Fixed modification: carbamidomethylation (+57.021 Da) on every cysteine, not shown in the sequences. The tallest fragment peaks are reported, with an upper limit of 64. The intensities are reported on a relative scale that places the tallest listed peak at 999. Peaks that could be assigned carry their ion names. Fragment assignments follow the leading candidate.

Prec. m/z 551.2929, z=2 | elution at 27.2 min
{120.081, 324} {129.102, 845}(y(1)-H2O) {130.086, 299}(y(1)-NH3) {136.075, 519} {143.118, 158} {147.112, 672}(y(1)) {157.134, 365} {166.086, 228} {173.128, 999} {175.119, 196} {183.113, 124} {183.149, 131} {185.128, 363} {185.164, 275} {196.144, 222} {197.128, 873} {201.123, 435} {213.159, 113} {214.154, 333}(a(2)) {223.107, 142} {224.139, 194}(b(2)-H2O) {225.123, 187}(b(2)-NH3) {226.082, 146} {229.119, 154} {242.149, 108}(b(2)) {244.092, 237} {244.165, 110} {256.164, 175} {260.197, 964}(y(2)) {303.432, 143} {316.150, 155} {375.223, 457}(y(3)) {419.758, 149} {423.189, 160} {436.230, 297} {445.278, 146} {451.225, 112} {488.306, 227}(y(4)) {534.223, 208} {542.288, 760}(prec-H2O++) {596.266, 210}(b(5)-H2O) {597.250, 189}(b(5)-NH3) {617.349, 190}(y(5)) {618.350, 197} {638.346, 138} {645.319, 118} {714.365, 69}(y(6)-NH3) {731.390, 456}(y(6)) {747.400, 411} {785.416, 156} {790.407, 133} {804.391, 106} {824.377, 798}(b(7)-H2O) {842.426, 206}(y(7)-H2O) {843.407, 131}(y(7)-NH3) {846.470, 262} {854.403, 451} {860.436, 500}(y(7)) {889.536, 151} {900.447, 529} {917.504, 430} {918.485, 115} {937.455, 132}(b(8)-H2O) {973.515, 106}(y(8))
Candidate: QLENEIDLK
Reliability: 0.99
Backbone bonds with an ion: 8 of 8
Protein match: Golgi SNAP receptor complex member 1 (GOSR1, A0A2B4S4Z7)
Residues: 26-34
Protein's organism: Stylophora pistillata
Observed mass: 1100.571 Da
Residues whose order the peaks leave open: none

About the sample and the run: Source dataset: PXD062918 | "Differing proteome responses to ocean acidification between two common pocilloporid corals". Sample source (organism): Stylophora pistillata. Sample conditions: material: whole body tissue; treatment: seawater pCO2 ~940 ppm; time: 62 days; medium: seawater at 28 C; method: Q Exactive HF, label-free. Digested with trypsin. Fragmented using HCD.